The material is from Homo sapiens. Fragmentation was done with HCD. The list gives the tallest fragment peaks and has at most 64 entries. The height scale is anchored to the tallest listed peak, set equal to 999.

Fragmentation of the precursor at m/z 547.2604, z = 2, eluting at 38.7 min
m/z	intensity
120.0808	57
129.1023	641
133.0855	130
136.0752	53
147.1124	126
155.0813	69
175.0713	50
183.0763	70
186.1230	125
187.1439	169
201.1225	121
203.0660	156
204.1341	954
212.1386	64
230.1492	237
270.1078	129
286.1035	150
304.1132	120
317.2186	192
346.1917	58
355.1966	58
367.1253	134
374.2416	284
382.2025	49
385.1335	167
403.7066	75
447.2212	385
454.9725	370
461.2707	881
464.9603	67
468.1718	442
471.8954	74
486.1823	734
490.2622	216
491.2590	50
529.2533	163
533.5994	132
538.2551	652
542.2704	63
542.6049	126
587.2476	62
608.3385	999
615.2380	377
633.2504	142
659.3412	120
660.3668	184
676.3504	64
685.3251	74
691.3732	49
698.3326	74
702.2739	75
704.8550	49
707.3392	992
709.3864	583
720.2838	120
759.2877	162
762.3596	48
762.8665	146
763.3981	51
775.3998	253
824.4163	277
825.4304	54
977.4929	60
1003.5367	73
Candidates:
  [Gln->pyro-Glu]-QASDTFSGIGK (prob. 99%)
PTMs: cyclisation to pyroglutamate on the N-terminus; Elemental formula: C47H72N12O18; Calculated monoisotopic mass: 1092.5088 Da; Intensity explained: 68%; Cleavages seen: 9 of 10; From protein: Adipogenesis regulatory factor (ADIRF, Q15847); Precursor neutral mass: 1092.506 Da; Stretches of unproven order: Q1-A2
Annotation:
120.0808	57	Imm-F
129.1023	641	y1-H2O
133.0855	130	unknown
136.0752	53	unknown
147.1124	126	y1
155.0813	69	a2
175.0713	50	SD-CO internal
183.0763	70	b2
186.1230	125	y2-H2O
187.1439	169	unknown
201.1225	121	unknown
203.0660	156	SD internal
204.1341	954	y2
212.1386	64	unknown
230.1492	237	unknown
270.1078	129	b3
286.1035	150	SDT-H2O internal
304.1132	120	SDT internal
317.2186	192	y3
346.1917	58	y7-H2O(2+)
355.1966	58	y7(2+)
367.1253	134	b4-H2O
374.2416	284	y4
382.2025	49	unknown
385.1335	167	b4
403.7066	75	y8-H2O(2+)
447.2212	385	y9-H2O(2+)
454.9725	370	unknown
461.2707	881	y5
464.9603	67	unknown
468.1718	442	b5-H2O
471.8954	74	unknown
486.1823	734	b5
490.2622	216	unknown
491.2590	50	unknown
529.2533	163	unknown
533.5994	132	unknown
538.2551	652	precursor-H2O(2+)
542.2704	63	unknown
542.6049	126	unknown
587.2476	62	unknown
608.3385	999	y6
615.2380	377	b6-H2O
633.2504	142	b6
659.3412	120	unknown
660.3668	184	unknown
676.3504	64	unknown
685.3251	74	unknown
691.3732	49	y7-H2O
698.3326	74	unknown
702.2739	75	b7-H2O
704.8550	49	unknown
707.3392	992	unknown
709.3864	583	y7
720.2838	120	b7
759.2877	162	b8-H2O
762.3596	48	unknown
762.8665	146	unknown
763.3981	51	unknown
775.3998	253	unknown
824.4163	277	y8
825.4304	54	unknown
977.4929	60	unknown
1003.5367	73	unknown